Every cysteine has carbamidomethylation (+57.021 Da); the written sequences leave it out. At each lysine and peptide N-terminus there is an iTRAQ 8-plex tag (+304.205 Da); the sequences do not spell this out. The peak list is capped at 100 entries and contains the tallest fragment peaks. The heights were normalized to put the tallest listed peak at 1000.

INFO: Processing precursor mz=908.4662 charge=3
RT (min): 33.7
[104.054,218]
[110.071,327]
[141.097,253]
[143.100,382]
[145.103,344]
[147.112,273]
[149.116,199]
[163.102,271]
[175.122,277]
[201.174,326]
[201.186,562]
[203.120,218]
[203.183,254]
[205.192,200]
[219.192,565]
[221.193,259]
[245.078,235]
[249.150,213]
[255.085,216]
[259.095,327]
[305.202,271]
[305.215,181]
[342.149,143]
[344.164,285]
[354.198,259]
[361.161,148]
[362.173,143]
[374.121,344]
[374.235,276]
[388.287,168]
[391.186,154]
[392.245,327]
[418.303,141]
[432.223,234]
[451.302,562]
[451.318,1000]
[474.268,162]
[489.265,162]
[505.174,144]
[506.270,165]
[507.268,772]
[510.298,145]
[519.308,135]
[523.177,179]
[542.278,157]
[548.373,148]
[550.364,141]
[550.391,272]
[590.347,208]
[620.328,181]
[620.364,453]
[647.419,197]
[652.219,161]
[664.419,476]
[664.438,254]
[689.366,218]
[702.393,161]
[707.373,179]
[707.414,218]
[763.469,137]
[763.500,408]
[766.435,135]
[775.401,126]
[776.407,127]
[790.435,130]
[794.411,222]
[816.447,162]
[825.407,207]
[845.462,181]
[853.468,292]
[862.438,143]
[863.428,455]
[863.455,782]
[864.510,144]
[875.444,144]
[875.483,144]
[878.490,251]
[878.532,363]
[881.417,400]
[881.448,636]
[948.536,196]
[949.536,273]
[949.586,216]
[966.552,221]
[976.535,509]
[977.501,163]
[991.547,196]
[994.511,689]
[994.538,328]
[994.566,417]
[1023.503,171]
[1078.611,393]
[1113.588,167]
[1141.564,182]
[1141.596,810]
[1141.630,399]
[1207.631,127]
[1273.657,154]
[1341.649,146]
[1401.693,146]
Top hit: SDLSSSIFMEDEEADVNVK (0.99)
Modified residues: only the fixed ones | Formula: C102[13C]14H187N27[15N]2O43S | Monoisotopic mass: 2722.3469 Da | Error: +11.0 ppm | Protein: tyrosine--tRNA ligase (Ahy_A02g005636, A0A445E7G1) | Protein's organism: Arachis hypogaea | Precursor neutral mass: 2722.377 Da | Residues whose order the peaks leave open: M9-E10, E13-A14
What each peak is: 451.318 (y1) | 1141.596 (b8) | 507.268 (b2) | 881.448 (b6) | 976.535 (b7-18) | 863.428 (b6-18) | 620.364 (b3) | 763.500 (y4) | 1078.611 (y7) | 878.532 (y5) | 374.121 (internal EDE) | 994.538 (b7) | 392.245 (b1) | 550.391 (y2) | 664.438 (y3) | 794.411 (b5) | 104.054 (imm M) | 689.366 (b4-18) | 305.215 (intact tag) | 489.265 (b2-18) | 1401.693 (b10) | 776.407 (b5-18) | 1207.631 (y8)

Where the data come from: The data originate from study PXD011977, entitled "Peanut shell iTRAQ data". The sample was sourced from Arachis hypogaea. Conditions of this sample: run type: fraction series; material: shell; extract: high-pH reversed-phase peptide fraction; itraq channels: mixed treatment conditions. Digested with trypsin. The instrument was TripleTOF 5600.